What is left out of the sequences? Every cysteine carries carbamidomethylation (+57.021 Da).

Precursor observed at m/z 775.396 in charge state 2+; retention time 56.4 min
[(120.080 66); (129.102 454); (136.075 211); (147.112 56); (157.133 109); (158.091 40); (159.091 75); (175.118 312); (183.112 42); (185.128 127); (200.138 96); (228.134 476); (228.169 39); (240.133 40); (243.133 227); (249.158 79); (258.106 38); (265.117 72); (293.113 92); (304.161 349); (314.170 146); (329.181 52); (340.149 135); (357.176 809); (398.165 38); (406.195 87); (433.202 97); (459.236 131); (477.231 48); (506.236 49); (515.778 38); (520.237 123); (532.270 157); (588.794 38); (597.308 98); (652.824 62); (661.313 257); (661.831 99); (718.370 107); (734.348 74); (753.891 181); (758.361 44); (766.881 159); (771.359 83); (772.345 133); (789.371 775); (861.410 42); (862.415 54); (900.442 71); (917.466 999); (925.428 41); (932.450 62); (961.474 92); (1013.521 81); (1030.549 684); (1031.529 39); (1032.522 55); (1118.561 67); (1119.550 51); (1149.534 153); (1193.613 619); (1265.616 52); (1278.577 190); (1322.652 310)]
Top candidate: (carb)-ALEYLKQEVEER
Certainty: 99%
PTMs: carbamylation on the N-terminus; Share of listed intensity explained: 75%; Bonds covered: 11 of 11; Source protein: Spliceosome associated factor 3, U4/U6 recycling protein (SART3, Q15020); Species: Homo sapiens; Precursor neutral mass: 1548.777 Da; Order not shown by the fragments: none
Fragment annotation: immonium Y at 136.075; y1-NH3 at 158.091; y1 at 175.118; a2 at 200.138; b2 at 228.134; LE internal at 243.133; QE internal at 258.106; EY-CO internal at 265.117; EY internal at 293.113; y2 at 304.161; a3 at 329.181; b3 at 357.176; LEY internal at 406.195; y3 at 433.202; y7²⁺ at 459.236; y8²⁺ at 515.778; b4 at 520.237; y4 at 532.270; y9-NH3²⁺ at 588.794; y9²⁺ at 597.308; y10-H2O²⁺ at 652.824; y5 at 661.313; y10²⁺ at 661.831; y11²⁺ at 718.370; prec-NH3²⁺ at 766.881; y6-H2O at 771.359; y6-NH3 at 772.345; y6 at 789.371; y7-NH3 at 900.442; y7 at 917.466; y8-NH3 at 1013.521; y8 at 1030.549; y9 at 1193.613; y10 at 1322.652

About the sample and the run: Organism(s): Homo sapiens. The sample: clinical group: histologically normal; time: fetal; material: testis; extract: basic reversed-phase peptide fractionation; method: basic reversed-phase fractionation, LTQ Orbitrap Elite; fraction: 21. Digestion was done with trypsin. Fragmented by HCD.